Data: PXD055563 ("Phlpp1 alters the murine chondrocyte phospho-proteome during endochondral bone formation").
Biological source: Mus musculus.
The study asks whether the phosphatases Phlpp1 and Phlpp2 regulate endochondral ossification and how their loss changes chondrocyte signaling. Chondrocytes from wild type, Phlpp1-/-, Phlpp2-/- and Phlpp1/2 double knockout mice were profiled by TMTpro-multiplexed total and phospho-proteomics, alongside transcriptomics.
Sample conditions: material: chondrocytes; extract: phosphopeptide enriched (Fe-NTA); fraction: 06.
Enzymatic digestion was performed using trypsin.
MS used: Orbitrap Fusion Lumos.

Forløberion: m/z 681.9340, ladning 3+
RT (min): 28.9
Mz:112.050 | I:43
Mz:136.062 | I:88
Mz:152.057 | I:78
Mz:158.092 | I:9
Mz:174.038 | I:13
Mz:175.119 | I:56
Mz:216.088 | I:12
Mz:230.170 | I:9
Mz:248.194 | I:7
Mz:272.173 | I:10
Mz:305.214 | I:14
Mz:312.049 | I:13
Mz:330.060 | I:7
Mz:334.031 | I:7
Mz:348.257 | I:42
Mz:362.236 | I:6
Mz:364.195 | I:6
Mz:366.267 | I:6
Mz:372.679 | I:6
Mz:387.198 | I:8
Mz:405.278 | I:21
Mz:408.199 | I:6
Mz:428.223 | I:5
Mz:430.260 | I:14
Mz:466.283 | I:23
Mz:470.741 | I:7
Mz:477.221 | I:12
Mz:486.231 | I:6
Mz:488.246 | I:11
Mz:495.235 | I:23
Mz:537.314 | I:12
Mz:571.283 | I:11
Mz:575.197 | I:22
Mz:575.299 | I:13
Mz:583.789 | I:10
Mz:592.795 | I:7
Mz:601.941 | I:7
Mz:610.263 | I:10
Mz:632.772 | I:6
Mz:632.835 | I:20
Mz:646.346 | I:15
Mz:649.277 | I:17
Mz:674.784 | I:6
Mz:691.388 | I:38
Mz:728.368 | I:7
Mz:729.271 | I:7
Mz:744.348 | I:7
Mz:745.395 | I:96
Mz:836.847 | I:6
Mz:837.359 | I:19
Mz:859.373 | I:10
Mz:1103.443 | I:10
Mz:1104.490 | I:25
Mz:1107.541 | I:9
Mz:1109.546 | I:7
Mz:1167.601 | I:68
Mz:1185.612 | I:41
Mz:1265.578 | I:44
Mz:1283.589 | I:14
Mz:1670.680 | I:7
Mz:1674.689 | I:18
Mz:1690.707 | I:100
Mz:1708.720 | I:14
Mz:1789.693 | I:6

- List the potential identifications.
  * (tmtpro)-GS(ph)S(ph)EDDEDTRTPDR (secure, 99%)

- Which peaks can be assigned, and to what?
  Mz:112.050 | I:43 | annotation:?
Mz:136.062 | I:88 | annotation:?
Mz:152.057 | I:78 | annotation:?
Mz:158.092 | I:9 | annotation:y1-NH3
Mz:174.038 | I:13 | annotation:?
Mz:175.119 | I:56 | annotation:y1
Mz:216.088 | I:12 | annotation:?
Mz:230.170 | I:9 | annotation:?
Mz:248.194 | I:7 | annotation:?
Mz:272.173 | I:10 | annotation:?
Mz:305.214 | I:14 | annotation:tag ion
Mz:312.049 | I:13 | annotation:?
Mz:330.060 | I:7 | annotation:?
Mz:334.031 | I:7 | annotation:?
Mz:348.257 | I:42 | annotation:?
Mz:362.236 | I:6 | annotation:b1
Mz:364.195 | I:6 | annotation:y6-H2O^2
Mz:366.267 | I:6 | annotation:?
Mz:372.679 | I:6 | annotation:?
Mz:387.198 | I:8 | annotation:y3
Mz:405.278 | I:21 | annotation:?
Mz:408.199 | I:6 | annotation:?
Mz:428.223 | I:5 | annotation:?
Mz:430.260 | I:14 | annotation:?
Mz:466.283 | I:23 | annotation:?
Mz:470.741 | I:7 | annotation:?
Mz:477.221 | I:12 | annotation:?
Mz:486.231 | I:6 | annotation:y8-H2O^2
Mz:488.246 | I:11 | annotation:y4
Mz:495.235 | I:23 | annotation:y8^2
Mz:537.314 | I:12 | annotation:?
Mz:571.283 | I:11 | annotation:?
Mz:575.197 | I:22 | annotation:?
Mz:575.299 | I:13 | annotation:?
Mz:583.789 | I:10 | annotation:?
Mz:592.795 | I:7 | annotation:?
Mz:601.941 | I:7 | annotation:?
Mz:610.263 | I:10 | annotation:y10^2
Mz:632.772 | I:6 | annotation:?
Mz:632.835 | I:20 | annotation:?
Mz:646.346 | I:15 | annotation:?
Mz:649.277 | I:17 | annotation:p-H3PO4^3
Mz:674.784 | I:6 | annotation:y11^2
Mz:691.388 | I:38 | annotation:?
Mz:728.368 | I:7 | annotation:y6-NH3
Mz:729.271 | I:7 | annotation:?
Mz:744.348 | I:7 | annotation:?
Mz:745.395 | I:96 | annotation:y6
Mz:836.847 | I:6 | annotation:?
Mz:837.359 | I:19 | annotation:?
Mz:859.373 | I:10 | annotation:?
Mz:1103.443 | I:10 | annotation:?
Mz:1104.490 | I:25 | annotation:y9
Mz:1107.541 | I:9 | annotation:?
Mz:1109.546 | I:7 | annotation:?
Mz:1167.601 | I:68 | annotation:?
Mz:1185.612 | I:41 | annotation:?
Mz:1265.578 | I:44 | annotation:?
Mz:1283.589 | I:14 | annotation:?
Mz:1670.680 | I:7 | annotation:?
Mz:1674.689 | I:18 | annotation:?
Mz:1690.707 | I:100 | annotation:?
Mz:1708.720 | I:14 | annotation:?
Mz:1789.693 | I:6 | annotation:?